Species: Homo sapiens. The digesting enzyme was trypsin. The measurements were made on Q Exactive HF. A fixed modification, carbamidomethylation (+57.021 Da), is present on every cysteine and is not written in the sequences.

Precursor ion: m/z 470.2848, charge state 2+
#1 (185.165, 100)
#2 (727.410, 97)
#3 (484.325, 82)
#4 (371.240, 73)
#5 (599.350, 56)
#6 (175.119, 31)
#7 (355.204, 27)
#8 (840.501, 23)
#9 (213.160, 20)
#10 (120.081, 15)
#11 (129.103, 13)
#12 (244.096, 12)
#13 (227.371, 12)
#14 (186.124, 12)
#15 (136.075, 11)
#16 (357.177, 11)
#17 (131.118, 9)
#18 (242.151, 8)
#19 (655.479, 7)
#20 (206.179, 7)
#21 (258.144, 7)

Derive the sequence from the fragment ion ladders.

For precursor m/z 470.2848 and charge 2+: neutral mass 938.555 Da.

Stepping through the y ions from the C-terminus, beginning from water plus a proton (19.018):
y1 175.119: +156.101 = R
y3 371.240: +196.121 = perhaps P + V (order unknown)
y4 484.325: +113.085 = L/I
y5 599.350: +115.025 = D
y6 727.410: +128.060 = Q
y7 840.501: +113.091 = L/I
Taking the last y ion from MH+ leaves 99.06 = V

So far the sequence reads VLQDL[196.121]R, with masses in place of the unread parts. I and L are not distinguished.

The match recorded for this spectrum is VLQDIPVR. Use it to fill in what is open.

PV weighs 196.121, for the gap of 196.121.
The whole peptide comes to 938.555 Da, against 938.555 measured.

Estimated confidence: 0.99
Fragment assignments:
m/z 175.119: y1
m/z 185.165: a2
m/z 213.160: b2
m/z 242.151: internal LQ
m/z 355.204: y6-H2O++
m/z 357.177: internal LQD
m/z 371.240: y3
m/z 484.325: y4
m/z 599.350: y5
m/z 727.410: y6
m/z 840.501: y7